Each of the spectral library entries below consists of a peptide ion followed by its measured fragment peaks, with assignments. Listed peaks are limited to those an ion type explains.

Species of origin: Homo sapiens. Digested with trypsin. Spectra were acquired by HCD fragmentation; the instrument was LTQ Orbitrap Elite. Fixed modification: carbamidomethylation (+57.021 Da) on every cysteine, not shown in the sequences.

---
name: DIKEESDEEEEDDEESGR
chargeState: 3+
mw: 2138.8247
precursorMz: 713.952
mz_array: [102.055,158.093,175.120,199.073,201.125,203.067,217.083,227.068,229.119,231.063,231.099,232.142,240.137,241.083,245.078,258.147,259.094,302.148,319.174,356.111,360.107,374.123,430.203,448.218,468.246,486.260,559.250,577.261,615.305,674.279,692.288,807.315,817.370,918.345,936.360,946.407,1047.389,1065.404]
intensity_array: [100,18,53,9,93,9,11,8,11,9,16,24,14,55,28,17,32,9,56,12,10,10,10,46,13,21,23,59,17,8,57,72,22,21,51,10,14,28]
assignment: ["immonium E","y1-NH3","y1","int. ES-H2O","a2","int. SD","int. ES","int. DE-H2O","b2","int. DD","int. EE-CO","y2","int. KE-H2O","int. EE-H2O","int. DE","int. KE","int. EE","y3-NH3","y3","int. DEE-H2O","int. EDD","int. DEE","y4-H2O","y4","b4-H2O","b4","y5-H2O","y5","b5","y6-H2O","y6","y7","b7","y8-H2O","y8","b8","y9-H2O","y9"]
Estimated confidence: very high, 99%